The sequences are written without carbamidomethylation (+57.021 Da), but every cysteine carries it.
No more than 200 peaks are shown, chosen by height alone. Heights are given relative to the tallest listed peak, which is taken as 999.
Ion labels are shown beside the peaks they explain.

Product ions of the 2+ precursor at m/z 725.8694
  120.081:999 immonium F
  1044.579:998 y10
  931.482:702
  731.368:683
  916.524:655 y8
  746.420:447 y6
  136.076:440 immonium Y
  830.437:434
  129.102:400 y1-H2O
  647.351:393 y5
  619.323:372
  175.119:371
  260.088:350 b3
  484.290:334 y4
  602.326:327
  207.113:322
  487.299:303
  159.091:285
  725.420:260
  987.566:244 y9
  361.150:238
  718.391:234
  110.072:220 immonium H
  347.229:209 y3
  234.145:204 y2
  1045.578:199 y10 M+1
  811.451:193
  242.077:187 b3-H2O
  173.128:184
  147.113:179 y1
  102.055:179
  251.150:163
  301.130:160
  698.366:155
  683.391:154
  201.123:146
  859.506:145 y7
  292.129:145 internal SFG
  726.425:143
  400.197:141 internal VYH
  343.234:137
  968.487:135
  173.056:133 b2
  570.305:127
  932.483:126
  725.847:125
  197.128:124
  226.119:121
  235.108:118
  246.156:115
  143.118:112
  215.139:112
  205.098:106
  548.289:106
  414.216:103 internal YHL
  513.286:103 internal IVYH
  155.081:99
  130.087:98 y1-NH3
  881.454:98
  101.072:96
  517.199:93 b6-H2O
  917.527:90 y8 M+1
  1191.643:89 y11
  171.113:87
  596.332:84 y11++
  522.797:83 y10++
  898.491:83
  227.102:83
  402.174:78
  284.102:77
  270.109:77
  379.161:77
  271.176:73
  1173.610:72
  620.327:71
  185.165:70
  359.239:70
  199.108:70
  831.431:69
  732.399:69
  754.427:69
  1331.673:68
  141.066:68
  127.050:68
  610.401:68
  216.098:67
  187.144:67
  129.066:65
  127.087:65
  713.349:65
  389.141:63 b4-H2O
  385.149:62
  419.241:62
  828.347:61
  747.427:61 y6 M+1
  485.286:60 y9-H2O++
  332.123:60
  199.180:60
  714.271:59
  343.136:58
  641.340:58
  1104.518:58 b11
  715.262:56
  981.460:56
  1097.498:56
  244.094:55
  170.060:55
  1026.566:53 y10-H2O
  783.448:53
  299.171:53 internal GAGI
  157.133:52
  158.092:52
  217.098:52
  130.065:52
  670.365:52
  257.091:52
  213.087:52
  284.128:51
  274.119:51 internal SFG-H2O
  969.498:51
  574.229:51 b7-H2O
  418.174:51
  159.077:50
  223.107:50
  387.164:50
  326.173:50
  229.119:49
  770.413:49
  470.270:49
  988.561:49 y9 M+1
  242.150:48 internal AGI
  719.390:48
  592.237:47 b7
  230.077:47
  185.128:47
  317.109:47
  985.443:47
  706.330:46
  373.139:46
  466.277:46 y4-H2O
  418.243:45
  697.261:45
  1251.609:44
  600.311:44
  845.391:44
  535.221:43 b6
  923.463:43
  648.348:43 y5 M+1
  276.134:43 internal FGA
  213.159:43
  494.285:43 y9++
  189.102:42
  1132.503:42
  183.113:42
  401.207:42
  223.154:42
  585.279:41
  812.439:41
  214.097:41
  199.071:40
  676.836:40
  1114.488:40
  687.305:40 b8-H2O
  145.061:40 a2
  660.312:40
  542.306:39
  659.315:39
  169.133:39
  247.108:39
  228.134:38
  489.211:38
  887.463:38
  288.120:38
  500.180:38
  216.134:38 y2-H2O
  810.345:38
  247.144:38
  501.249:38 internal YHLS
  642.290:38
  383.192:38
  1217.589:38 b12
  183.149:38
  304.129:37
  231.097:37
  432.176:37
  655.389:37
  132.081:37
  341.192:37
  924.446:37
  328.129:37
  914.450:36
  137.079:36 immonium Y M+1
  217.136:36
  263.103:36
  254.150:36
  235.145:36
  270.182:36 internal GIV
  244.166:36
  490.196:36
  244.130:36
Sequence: GDSFGAGIVYHLSK
Posterior probability: 0.99
Molecular formula: C66H99N17O20
Calculated mass: 1449.7252 Da
Mass error: -0.7 ppm
Explained intensity: 39%
Bonds covered: 12 of 13
Measured neutral mass: 1449.724 Da

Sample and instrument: This sample is of Mus musculus origin. Cleavage enzyme: trypsin.